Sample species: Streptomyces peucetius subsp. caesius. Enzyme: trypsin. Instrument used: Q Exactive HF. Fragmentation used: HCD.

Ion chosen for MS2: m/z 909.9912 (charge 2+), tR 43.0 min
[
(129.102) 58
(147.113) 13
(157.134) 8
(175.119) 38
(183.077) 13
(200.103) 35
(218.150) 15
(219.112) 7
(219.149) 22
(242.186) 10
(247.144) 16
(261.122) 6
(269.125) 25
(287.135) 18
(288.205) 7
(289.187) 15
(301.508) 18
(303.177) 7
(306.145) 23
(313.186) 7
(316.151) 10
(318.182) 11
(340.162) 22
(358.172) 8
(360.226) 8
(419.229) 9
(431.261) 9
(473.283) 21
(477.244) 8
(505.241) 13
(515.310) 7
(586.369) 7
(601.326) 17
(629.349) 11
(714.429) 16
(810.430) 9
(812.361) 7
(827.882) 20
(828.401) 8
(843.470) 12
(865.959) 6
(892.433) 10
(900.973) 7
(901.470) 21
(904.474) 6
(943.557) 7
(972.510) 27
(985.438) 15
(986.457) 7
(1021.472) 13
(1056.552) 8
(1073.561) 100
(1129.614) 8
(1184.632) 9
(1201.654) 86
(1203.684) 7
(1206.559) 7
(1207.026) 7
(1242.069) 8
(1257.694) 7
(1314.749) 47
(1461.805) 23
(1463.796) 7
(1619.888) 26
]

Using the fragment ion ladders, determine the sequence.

Since the precursor at m/z 909.9912 has charge 2+, its neutral mass is 1817.968 Da.

y ladder from the C-terminus, baseline water + proton = 19.018:
y1 175.119: +156.101 = R
y2 303.177: +128.058 = Q
y4 473.283: +170.106 = perhaps A + V, or G + L/I (order unknown)
y5 586.369: +113.086 = L/I
y6 714.429: +128.060 = Q
y7 843.470: +129.041 = E
y8 972.510: +129.040 = E
y9 1073.561: +101.051 = T
y10 1201.654: +128.093 = K
y11 1314.749: +113.095 = L/I
y12 1461.805: +147.056 = F
y14 1619.888: +158.083 = perhaps A + S, or G + T (order unknown)
Final y -> MH+: 199.09 = perhaps A + Q (order unknown)

b ladder as read from the N-terminus, with a proton (1.007) as the base:
b2 200.103: +199.096 = perhaps A + Q (order unknown)
b3 287.135: +87.032 = S
b4 358.172: +71.037 = A
b5 505.241: +147.069 = F

Partial sequence: (199.096 Da)SAFLKTEEQL(170.106 Da)QR. Read L as L or I.

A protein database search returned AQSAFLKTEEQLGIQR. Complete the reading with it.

199.096: AQ, 199.096 by calculation
170.106: GI, 170.106 by calculation
Peptide mass: 1817.964 Da (calculated).

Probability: 99%
Explained peaks:
175.119: y1
183.077: b2-NH3
200.103: b2
219.112: int(AF)
242.186: int(LK)
269.125: b3-H2O
287.135: b3
303.177: y2
306.145: int(SAF)
340.162: b4-H2O
358.172: b4
419.229: int(SAFL)
473.283: y4
477.244: a5
505.241: b5
586.369: y5
601.326: y10^2
714.429: y6
843.470: y7
865.959: y15-NH3^2
901.470: precursor-NH3^2
972.510: y8
1073.561: y9
1184.632: y10-NH3
1201.654: y10
1314.749: y11
1461.805: y12
1619.888: y14
Probably co-isolated: VDTMDGAADKAAELAAAAK, 2+, precursor 909.95. Ions: y1 147.113, y2 218.150, y3 289.187, b3 316.151, y4 360.226, y5 431.261, y10 943.557